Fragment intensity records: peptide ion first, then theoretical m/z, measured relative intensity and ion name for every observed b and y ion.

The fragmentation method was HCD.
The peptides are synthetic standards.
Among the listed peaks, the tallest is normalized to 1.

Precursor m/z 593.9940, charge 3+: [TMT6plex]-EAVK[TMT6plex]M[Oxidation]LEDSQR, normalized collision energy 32
```text
[175.119, 0.357] y1+
[359.213, 0.143] b1+
[390.210, 1.000] y3+
[430.250, 0.143] b2+
[443.792, 0.214] b4++
[505.237, 0.143] y4+
[517.309, 0.071] b5++
[529.318, 0.071] b3+
[573.852, 0.143] b6++
[638.373, 0.214] b7++
[695.886, 0.714] b8++
[711.385, 0.143] y10++
[739.402, 0.143] b9++
[747.363, 0.071] y6+
[803.432, 0.214] b10++
```

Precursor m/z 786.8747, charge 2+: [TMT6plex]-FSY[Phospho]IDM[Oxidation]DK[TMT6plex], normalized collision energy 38
```text
[376.276, 1.000] y1+
[377.239, 0.370] b1+
[464.271, 0.170] b2+
[491.303, 0.140] y2+
[638.338, 0.080] y3+
[707.300, 0.110] b3+
[753.365, 0.030] y4+
[820.384, 0.120] b4+
[935.411, 0.370] b5+
[1196.511, 0.030] y7+
[1197.474, 0.040] b7+
```

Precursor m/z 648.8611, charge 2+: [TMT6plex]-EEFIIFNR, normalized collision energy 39
```text
[175.119, 0.580] y1+
[289.162, 0.090] y2+
[359.213, 0.260] b1+
[436.230, 0.120] y3+
[488.255, 0.410] b2+
[549.314, 0.130] y4+
[635.324, 0.830] b3+
[662.398, 0.100] y5+
[748.408, 1.000] b4+
[809.467, 0.250] y6+
[861.492, 0.550] b5+
[938.509, 0.240] y7+
[1008.560, 0.100] b6+
```

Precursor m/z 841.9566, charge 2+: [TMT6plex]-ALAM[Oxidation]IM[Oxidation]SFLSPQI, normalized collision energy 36
```text
[260.160, 0.140] y2+
[301.207, 0.120] b1+
[357.213, 1.000] y3+
[414.291, 0.210] b2+
[444.245, 0.120] y4+
[485.328, 0.350] b3+
[632.364, 0.330] b4+
[745.448, 0.340] b5+
[892.483, 0.080] b6+
[979.515, 0.100] b7+
[1126.584, 0.120] b8+
[1239.668, 0.070] b9+
```